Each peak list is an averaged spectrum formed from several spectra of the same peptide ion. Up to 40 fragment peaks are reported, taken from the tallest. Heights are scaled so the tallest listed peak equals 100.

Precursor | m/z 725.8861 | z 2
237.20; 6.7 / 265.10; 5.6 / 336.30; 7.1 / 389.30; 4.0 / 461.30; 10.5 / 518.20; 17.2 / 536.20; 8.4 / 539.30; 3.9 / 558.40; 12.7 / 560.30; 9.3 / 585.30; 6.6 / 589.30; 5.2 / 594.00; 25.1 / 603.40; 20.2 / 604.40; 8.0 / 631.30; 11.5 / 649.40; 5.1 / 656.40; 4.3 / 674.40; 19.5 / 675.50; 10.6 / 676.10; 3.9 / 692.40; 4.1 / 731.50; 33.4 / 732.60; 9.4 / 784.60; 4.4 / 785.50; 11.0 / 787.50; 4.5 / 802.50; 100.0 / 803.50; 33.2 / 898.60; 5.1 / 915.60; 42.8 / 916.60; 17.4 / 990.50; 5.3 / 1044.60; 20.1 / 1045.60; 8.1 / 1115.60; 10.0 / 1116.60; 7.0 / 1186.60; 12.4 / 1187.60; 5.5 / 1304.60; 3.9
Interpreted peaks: 461.30 y_4, 560.30 y_5 +V, 674.40 y_6 +N, 731.50 y_7 +G, 802.50 y_8 +A, 915.60 y_9 +I, 1044.60 y_10 +E, 1115.60 y_11 +A, 558.40 y_11++, 1186.60 y_12 +A, 594.00 y_12++, 265.10 b_2 +TY, 336.30 b_3 +A, 536.20 b_5 +AE, 649.40 b_6 +I, 990.50 b_10, 1304.60 b_13 +SAR, 656.40 y_6-H2O, 784.60 y_8-H2O, 785.50 y_8-NH3, 898.60 y_9-NH3, 389.30 b_4-H2O, 518.20 b_5-H2O, 631.30 b_6-H2O, 237.20 a_2, 692.40 a_7, 732.60 y_7 13C, 803.50 y_8 13C, 916.60 y_9 13C, 1045.60 y_10 13C, 1116.60 y_11 13C, 1187.60 y_12 13C
Candidates, best first:
* TYAAEIAGNVSARK: high
Mods: none
Matched intensity: 88%
Order taken from the database: T1-Y2, S11-R13

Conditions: Sample species: Schizosaccharomyces pombe. Fragmentation was done with CID. Fragment m/z values are accurate only to about 0.5.